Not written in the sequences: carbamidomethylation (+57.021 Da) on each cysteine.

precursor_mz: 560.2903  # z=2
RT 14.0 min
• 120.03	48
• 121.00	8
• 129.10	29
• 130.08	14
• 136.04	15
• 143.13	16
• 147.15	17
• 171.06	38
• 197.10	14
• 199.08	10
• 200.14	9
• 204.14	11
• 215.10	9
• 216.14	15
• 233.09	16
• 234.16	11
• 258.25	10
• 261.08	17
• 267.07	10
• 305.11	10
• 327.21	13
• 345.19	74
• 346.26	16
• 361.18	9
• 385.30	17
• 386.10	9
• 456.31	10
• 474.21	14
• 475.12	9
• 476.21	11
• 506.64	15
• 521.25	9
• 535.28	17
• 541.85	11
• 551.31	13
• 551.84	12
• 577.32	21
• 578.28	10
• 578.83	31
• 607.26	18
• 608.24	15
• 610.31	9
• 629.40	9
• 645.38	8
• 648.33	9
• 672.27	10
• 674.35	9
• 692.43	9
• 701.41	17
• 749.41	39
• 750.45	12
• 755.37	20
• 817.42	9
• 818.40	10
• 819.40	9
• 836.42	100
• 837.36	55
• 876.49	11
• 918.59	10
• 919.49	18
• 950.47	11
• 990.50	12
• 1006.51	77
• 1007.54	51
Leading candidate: IGISGDTMPTK
How sure: secure, 99%
Modified residues: none; Molecular formula: C47H82N12O17S; Calculated mass: 1118.5642 Da; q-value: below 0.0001; Species: Nitrosopumilus maritimus; Precursor neutral mass: 1118.566 Da; Order taken from the database: P9-T10
Fragment ions:
ion	m/z
y1-H2O	129.10
a2	143.13
y1	147.15
b2	171.06
y3-H2O	327.21
y3	345.19
y4	476.21
p-H2O^2	551.31
y5	577.32
y5 M+1	578.28
y6-H2O	674.35
y6	692.43
y7	749.41
y7 M+1	750.45
y8-H2O	818.40
y8	836.42
y8 M+1	837.36
y10	1006.51
y10 M+1	1007.54

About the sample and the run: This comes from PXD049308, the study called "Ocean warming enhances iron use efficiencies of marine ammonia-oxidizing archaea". Sample organism: Nitrosopumilus maritimus SCM1. Recorded for this sample: strain: SCM1; material: whole cells; medium: trace metal clean medium with 1 mM ammonia. Digestion of the proteins employed trypsin. Spectrometer: Orbitrap Fusion. Fragment tolerance: 0.5 m/z.